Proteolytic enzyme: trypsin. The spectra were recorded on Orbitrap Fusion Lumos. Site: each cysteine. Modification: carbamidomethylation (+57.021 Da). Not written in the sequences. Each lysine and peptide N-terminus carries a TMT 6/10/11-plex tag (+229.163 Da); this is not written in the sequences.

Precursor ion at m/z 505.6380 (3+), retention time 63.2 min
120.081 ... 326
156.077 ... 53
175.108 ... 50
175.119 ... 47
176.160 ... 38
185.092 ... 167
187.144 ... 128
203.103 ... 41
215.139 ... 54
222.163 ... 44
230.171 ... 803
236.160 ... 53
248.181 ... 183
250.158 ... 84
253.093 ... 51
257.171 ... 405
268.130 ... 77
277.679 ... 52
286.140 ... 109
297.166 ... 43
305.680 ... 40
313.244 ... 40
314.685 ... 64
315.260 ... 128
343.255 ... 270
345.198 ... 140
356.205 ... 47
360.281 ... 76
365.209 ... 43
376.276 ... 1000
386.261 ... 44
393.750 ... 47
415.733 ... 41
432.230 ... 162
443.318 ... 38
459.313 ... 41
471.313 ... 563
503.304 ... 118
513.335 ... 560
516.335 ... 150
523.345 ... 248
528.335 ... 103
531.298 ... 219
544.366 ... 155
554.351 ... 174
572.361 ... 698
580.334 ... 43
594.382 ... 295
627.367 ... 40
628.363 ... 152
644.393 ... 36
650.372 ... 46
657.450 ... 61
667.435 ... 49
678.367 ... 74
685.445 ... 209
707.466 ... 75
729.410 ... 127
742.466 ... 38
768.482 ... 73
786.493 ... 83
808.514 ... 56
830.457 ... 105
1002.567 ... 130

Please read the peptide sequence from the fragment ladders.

With a charge of 3+, the precursor at m/z 505.6380 amounts to 1513.892 Da as a neutral molecule.

In the y series, reading runs from the C-terminus and begins at water plus a proton (19.018):
y1 376.276: +357.258 = K(+229.16)
y2 513.335: +137.059 = H
y3 628.363: +115.028 = D
y4 729.410: +101.047 = T
y5 830.457: +101.047 = T
Remaining mass between the last y ion and MH+: 684.44 = an unresolved gap

From the N-terminus, the b series, with one proton (1.007) as its origin:
b1 343.255: +342.248 = L/I with the terminal +229.16
b2 471.313: +128.058 = Q
b3 572.361: +101.048 = T
b4 685.445: +113.084 = L/I
b5 786.493: +101.048 = T
b7 1002.567: +216.074 = a gap that fits D + T, or E + S (order open)
Step from the final b ion to the whole peptide (MH+ - H2O): 494.32 = a gap that fits H + K(+229.16) (order open)

The matched peptide is IQTLTTDHK, calculated mass 1513.887 Da. Caveat: nothing in these steps tells L from I.

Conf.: 0.99
Annotated peaks:
175.108,TT-CO internal
185.092,TT-H2O internal
187.144,TL-CO internal
203.103,TT internal
215.139,TL internal
230.171,whole tag
253.093,DH internal
257.171,y2++
305.680,y3-H2O++
314.685,y3++
315.260,a1
343.255,b1
356.205,y4-H2O++
365.209,y4++
376.276,y1
415.733,y5++
443.318,a2
471.313,b2
513.335,y2
544.366,a3
554.351,b3-H2O
572.361,b3
628.363,y3
657.450,a4
667.435,b4-H2O
685.445,b4
729.410,y4
768.482,b5-H2O
786.493,b5
830.457,y5
1002.567,b7